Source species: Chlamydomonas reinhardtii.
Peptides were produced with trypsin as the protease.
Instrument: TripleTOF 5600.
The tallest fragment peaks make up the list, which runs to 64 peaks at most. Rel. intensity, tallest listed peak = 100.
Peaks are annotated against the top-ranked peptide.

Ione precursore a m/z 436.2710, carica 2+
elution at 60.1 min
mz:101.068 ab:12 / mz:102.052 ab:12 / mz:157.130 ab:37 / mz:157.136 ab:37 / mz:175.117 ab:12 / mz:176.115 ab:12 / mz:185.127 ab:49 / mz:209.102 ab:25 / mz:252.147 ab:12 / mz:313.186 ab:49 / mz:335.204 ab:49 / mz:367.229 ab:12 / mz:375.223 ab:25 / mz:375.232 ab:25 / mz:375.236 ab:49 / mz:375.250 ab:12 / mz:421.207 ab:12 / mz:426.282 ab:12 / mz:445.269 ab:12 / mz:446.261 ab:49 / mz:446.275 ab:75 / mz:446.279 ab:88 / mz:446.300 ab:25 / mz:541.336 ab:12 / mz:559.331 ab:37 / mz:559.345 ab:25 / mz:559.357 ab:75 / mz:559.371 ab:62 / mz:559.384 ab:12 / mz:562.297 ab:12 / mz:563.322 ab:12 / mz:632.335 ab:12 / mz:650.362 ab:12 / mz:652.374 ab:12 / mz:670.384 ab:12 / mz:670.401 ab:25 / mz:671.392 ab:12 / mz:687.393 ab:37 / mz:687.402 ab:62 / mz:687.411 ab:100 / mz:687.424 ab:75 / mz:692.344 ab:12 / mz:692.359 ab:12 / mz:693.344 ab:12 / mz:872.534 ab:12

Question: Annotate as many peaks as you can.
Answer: 175.117 y1 | 375.236 y3 | 446.275 y4 | 559.357 y5 | 687.411 y6 | 185.127 b2 | 313.186 b3 | 541.336 y5-18 | 670.384 y6-17 | 335.204 y6-18^2+ | 157.136 a2

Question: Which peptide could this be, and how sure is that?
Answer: ALQIASLR
Confidence in the match: 99%
Lower-ranked matches: none in contention

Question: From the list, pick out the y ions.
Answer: y1, y3, y4, y5 and y6.

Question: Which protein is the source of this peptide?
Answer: Calcium sensing receptor (CaS, Q75T33), residues 287 to 294 (not unique: other genes encoding it, 1).